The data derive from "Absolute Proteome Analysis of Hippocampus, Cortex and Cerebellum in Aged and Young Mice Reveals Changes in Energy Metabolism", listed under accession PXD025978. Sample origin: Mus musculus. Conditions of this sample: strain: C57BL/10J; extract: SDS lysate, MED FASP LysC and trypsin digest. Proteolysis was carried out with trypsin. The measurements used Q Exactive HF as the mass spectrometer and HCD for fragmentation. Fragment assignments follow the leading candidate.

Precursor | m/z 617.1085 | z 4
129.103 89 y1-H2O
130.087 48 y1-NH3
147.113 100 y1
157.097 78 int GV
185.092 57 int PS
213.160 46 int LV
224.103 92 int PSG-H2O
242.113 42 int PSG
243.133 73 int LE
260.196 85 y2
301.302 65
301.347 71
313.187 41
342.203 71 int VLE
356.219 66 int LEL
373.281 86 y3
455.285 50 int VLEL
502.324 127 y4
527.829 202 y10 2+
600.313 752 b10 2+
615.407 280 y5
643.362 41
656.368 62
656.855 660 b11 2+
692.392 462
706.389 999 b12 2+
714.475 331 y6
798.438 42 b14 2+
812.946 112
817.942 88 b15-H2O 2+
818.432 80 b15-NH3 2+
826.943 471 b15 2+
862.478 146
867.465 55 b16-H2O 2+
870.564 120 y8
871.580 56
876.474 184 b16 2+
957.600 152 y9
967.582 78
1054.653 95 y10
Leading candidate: LIRDIMERGDLVPSGVVLELLK
Confidence in the match: 99%
Molecular formula: C110H193N29O32S; Calculated monoisotopic mass: 2464.4087 Da; Error: -1.5 ppm; Bonds covered: 12 of 21; Observed mass: 2464.405 Da